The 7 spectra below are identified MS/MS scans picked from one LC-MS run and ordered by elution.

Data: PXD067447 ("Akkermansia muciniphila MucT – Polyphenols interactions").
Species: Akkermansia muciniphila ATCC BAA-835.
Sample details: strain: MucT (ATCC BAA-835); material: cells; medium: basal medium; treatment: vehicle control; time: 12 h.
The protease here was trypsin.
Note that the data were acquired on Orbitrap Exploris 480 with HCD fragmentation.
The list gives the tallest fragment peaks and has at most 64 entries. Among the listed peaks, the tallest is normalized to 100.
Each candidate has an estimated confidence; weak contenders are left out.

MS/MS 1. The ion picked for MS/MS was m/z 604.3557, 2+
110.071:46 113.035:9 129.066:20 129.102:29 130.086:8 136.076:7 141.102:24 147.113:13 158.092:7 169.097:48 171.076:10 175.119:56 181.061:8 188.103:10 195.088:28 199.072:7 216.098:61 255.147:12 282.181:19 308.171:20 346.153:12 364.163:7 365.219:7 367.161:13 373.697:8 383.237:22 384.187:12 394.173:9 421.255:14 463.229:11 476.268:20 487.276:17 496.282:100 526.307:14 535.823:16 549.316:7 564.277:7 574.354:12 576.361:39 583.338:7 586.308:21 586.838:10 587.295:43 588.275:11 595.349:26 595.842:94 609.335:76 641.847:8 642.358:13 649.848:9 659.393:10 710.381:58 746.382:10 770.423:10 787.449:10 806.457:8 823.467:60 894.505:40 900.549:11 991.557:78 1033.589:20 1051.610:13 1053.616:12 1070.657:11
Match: HGLIQSAVARR
Confidence: confident
Runners-up: none in contention
Interpreted peaks: p-NH3^2 595.842; y1 175.119; imm(H) 110.071; b2 195.088; p-H2O^2 595.349; b10 1033.589; b3 308.171; y10^2 535.823; b4 421.255; y6-NH3 642.358; y10-NH3 1053.616; y10 1070.657; y8 900.549; y7-NH3 770.423; y6 659.393; y7 787.449; b8 806.457; b5 549.316; y1-NH3 158.092
Likely interfering peptide: TNPALTPEHVK, 2+, precursor 603.83. Ions: y1 147.113; b2 216.098; y3 383.237; b4 384.187; y5 609.335; y6 710.381; y7 823.467; y8 894.505; y9 991.557

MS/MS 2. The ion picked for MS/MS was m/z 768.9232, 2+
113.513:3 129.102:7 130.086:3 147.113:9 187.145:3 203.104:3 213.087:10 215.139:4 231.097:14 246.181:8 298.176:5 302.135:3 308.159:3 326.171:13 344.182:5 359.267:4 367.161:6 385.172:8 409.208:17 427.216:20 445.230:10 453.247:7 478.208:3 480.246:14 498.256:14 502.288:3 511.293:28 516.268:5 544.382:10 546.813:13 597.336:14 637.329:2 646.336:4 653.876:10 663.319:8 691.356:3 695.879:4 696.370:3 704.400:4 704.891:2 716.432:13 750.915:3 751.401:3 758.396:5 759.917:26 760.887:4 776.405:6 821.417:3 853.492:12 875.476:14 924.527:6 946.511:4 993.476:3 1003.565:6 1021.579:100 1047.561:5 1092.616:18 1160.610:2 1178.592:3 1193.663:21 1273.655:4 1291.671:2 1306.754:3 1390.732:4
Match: ETITAPAHGDGKLVK
Confidence: confident
Runners-up: none in contention
Interpreted peaks: y10 1021.579; y10^2 511.293; p-H2O^2 759.917; y12 1193.663; b4-H2O 427.216; y11 1092.616; y12^2 597.336; b2 231.097; b5-H2O 498.256; y7 716.432; b3-H2O 326.171; y11^2 546.813; y8 853.492; y13^2 653.876; y5 544.382; b2-H2O 213.087; b4 445.230; y1 147.113; y2 246.181; y1-H2O 129.102; y9 924.527; y10-H2O 1003.565; b3 344.182; b5 516.268; y14^2 704.400; y3 359.267; b13-H2O 1273.655; b14 1390.732; internal TI 215.139; b13^2 646.336; internal TI-CO 187.145; y13 1306.754; b12 1178.592; a2 203.104; y1-NH3 130.086; b8 821.417; internal PAHGD 478.208; y10-H2O^2 502.288; b13-H2O^2 637.329; b13 1291.671

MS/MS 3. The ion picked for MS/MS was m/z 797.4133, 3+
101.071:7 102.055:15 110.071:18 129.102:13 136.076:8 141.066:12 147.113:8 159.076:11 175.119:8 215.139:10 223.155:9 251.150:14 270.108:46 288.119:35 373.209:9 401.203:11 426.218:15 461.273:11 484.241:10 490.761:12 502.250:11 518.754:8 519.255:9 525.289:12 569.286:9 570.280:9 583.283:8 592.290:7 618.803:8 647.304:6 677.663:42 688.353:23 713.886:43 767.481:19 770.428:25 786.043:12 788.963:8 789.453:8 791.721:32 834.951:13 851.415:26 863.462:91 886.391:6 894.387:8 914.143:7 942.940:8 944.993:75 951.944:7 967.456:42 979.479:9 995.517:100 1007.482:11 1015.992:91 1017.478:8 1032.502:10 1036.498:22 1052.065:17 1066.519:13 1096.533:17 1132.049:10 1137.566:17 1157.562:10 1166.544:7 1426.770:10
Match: ASEITYGELPEAQRALAEGKEK
Confidence: fairly confident
Runners-up: none in contention
Interpreted peaks: y18^2 995.517; y16^2 863.462; y17^2 944.993; b3-H2O 270.108; y13^2 713.886; b3 288.119; y14^2 770.428; y19^2 1052.065; imm(E) 102.055; y1-H2O 129.102; y15^2 834.951; b2-H2O 141.066; b4 401.203; b5 502.250; b2 159.076; y4 461.273; b5-H2O 484.241; y13 1426.770; internal IT 215.139; a4 373.209; imm(Y) 136.076; y1 147.113; imm(Q) 101.071; b6-H2O 647.304
Likely interfering peptide: QAQEAVREAAEATGQYYVNHR, 3+, precursor 797.72. Ions: y1 175.119; y3 426.218; y4 525.289; y5 688.353; y6 851.415; y7 979.479; y8 1036.498

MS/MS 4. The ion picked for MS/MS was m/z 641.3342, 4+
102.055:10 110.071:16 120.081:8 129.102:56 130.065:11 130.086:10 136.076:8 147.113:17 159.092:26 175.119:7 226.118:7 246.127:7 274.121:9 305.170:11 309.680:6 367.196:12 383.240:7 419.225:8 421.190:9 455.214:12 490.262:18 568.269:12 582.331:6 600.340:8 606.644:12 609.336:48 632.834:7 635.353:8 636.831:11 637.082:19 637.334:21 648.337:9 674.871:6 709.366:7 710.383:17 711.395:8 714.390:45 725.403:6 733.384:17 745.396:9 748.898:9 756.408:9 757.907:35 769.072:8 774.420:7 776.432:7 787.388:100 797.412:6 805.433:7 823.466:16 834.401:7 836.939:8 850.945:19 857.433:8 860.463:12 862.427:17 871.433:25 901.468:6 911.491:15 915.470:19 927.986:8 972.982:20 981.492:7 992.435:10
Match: GRGVFVEGRLQLDSWEDKASGQK
Confidence: fairly confident
Runners-up: none in contention
Interpreted peaks: y1-H2O 129.102; b13^2 714.390; b14^2 757.907; imm(W) 159.092; p-NH3^4 iso1 637.334; b17^2 972.982; b16^2 915.470; p-NH3^4 637.082; b15^2 850.945; y5 490.262; y8 862.427; y7 733.384; y1 147.113; y16^3 606.644; y10^2 568.269; y7^2 367.196; p-H2O^4 636.831; imm(E) 102.055; y1-NH3 130.086; b7 745.396; b14-H2O^2 748.898; imm(F) 120.081; y4 419.225; b11^2 600.340; y6^2 309.680

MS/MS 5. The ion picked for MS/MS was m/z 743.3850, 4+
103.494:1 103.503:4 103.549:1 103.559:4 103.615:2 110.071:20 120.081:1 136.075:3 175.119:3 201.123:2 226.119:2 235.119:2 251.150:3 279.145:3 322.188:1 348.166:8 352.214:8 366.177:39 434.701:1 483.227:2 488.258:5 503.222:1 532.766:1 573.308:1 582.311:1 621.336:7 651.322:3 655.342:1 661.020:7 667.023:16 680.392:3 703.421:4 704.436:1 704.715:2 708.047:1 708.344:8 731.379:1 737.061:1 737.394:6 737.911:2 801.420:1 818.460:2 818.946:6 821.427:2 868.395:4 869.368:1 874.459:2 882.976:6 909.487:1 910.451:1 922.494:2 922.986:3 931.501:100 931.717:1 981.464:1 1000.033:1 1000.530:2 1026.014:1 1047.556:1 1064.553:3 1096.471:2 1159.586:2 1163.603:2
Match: MDIIHDNAADLSALNGKTVAVIGYGAQGR
Confidence: fairly confident
Runners-up: none in contention
Interpreted peaks: imm(H) 110.071; y7 708.344; y15-NH3^2 737.394; y5 488.258; y6 651.322; y1 175.119; imm(Y) 136.075; y8 821.427; b10 1096.471; b20^2 1026.014

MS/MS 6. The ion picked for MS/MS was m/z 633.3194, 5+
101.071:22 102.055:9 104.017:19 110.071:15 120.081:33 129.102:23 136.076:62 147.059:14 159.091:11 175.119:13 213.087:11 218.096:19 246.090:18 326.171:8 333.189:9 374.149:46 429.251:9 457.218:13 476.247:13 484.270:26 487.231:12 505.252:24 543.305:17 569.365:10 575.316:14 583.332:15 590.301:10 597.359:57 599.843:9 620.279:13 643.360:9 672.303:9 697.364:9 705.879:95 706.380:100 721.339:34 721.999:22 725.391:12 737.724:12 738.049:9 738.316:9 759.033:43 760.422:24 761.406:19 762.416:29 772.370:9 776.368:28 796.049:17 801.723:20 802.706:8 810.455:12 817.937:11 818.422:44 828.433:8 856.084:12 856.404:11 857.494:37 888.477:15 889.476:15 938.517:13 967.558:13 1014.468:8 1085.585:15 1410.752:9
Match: MRPVIYQLFVRHFSNMETHGVDWGSR
Confidence: confident
Runners-up: none in contention
Interpreted peaks: imm(Y) 136.076; b5 597.359; y19^3 759.033; y18^3 721.339; imm(F) 120.081; b12-NH3^2 762.416; y7 776.368; b4 484.270; y4 505.252; b6 760.422; imm(Q) 101.071; y20^3 801.723; imm(H) 110.071; b7 iso1 889.476; b7 888.477; y5 620.279; y8^2 457.218; y1 175.119; imm(W) 159.091; y13^2 738.316; imm(E) 102.055; y9 1014.468

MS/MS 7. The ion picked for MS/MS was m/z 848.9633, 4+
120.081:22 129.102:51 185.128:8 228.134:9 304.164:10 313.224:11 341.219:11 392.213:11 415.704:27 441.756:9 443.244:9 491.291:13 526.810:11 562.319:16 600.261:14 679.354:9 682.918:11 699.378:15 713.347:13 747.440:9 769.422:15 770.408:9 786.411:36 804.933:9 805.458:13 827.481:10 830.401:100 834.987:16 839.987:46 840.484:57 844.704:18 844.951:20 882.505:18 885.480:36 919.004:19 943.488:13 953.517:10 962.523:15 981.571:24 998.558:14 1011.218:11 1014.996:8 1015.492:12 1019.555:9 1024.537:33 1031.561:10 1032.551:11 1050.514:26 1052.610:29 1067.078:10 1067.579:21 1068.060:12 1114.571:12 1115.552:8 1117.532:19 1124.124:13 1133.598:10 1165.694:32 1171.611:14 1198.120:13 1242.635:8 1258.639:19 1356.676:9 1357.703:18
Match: GLEREAILVAIKAEDLDSLNDEIVSHGLSTGK
Confidence: fairly confident
Runners-up: none in contention
Interpreted peaks: y1-H2O 129.102; y9 885.480; y8 786.411; b11 1165.694; b10 1052.610; y20^2 1050.514; b9 981.571; b20-NH3^2 1067.579; p-NH3^4 iso1 844.951; b17^2 919.004; b8 882.505; p-NH3^4 844.704; y6 562.319; b7 769.422; y7 699.378; b18^2 962.523; y10 998.558; b22^2 1198.120; b9^2 491.291; y19^2 iso1 1015.492; b13^2 682.918; b10^2 526.810; y4 392.213; internal AIK 313.224; b18-H2O^2 953.517; b21^2 1133.598; b20-H2O^2 1067.078; b14^2 747.440; b8^2 441.756; y13 1356.676; internal LN 228.134; y9^2 443.244; y12 1242.635; y19^2 1014.996; internal AI 185.128